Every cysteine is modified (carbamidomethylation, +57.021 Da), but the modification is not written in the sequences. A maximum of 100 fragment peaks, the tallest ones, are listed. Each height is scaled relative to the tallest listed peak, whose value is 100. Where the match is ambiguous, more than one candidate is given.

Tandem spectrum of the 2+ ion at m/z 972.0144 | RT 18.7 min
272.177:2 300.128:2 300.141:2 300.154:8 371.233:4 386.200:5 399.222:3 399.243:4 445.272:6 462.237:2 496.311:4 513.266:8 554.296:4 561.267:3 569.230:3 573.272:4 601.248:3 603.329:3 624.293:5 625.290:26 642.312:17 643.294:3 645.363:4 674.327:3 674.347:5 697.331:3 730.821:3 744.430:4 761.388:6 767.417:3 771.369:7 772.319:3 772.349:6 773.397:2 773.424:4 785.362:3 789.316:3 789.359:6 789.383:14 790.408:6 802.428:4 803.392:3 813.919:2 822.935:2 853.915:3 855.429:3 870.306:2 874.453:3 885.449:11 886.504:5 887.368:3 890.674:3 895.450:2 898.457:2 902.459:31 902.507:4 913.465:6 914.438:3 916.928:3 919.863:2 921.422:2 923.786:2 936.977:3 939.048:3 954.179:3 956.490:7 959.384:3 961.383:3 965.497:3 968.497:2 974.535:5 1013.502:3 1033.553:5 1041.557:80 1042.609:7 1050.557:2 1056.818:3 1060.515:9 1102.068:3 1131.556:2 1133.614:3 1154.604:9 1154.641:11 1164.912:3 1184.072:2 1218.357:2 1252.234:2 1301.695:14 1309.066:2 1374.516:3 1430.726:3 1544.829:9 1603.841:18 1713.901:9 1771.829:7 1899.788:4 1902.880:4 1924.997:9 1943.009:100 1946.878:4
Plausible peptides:
#1 EVAVNEFLPAEDAINAIK, probability 90%
Mods: none | Formula: C87H139N21O29 | Monoisotopic mass: 1942.0048 Da | Explained intensity: 53% | Taxon: Oryza sativa | Stretches of unproven order: E1-A3, P9-E11, D12-I14, N15-K18
Ion assignments:
ion	m/z
y4	445.272
y7	744.430
y10	1041.557
y11	1154.641
y12	1301.695
y13	1430.726
b3	300.154
b4	399.222
b5	513.266
b6	642.312
b7	789.383
b8	902.459
y15-NH3²⁺	813.919
b6-H2O	624.293
b6-NH3	625.290
b7-H2O	771.369
b7-NH3	772.349
b8-NH3	885.449
precursor	1943.009

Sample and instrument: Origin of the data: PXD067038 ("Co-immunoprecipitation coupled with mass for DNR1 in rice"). Taxonomy: Oryza sativa. The sample: strain: Zhonghua 11; genotype: pAct::DNR1-Flag transgenic; treatment: anti-Flag co-immunoprecipitation of DNR1-Flag; extract: anti-Flag immunoprecipitate, gel band. The sample was digested using trypsin. Instrument used: autoflex. Fragmentation used: CID.